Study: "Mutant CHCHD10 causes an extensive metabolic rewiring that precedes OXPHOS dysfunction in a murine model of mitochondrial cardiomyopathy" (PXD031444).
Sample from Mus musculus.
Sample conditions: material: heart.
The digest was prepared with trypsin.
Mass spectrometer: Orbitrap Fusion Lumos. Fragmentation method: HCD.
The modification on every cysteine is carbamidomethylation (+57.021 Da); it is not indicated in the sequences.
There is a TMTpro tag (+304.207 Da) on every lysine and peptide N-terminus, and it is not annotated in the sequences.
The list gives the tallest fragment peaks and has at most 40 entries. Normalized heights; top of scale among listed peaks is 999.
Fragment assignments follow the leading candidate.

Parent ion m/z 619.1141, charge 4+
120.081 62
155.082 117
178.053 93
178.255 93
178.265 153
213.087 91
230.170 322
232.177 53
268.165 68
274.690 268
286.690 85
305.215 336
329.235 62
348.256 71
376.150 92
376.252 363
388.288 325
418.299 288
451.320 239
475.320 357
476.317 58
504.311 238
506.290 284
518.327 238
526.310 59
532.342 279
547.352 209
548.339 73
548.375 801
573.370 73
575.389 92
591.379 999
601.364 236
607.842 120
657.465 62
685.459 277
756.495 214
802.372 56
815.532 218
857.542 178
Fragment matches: y1 = 451.320, y2 = 548.375, y2++ = 274.690, y5 = 815.532, b1 = 418.299, b2 = 475.320, b4 = 685.459, b5 = 756.495, b6 = 857.542, a4 = 657.465, internal-GPI = 268.165, internal-PDY = 376.150, cleaved tag = 305.215
Top candidate: IGPIATPDYIQNAPGLPK
Reliability: highly likely
Modifications: only the fixed ones | Molecular formula: C102[13C]14H187N23[15N]4O31 | Monoisotopic mass: 2472.4237 Da | Error: +1.4 ppm | Explained intensity: 41% | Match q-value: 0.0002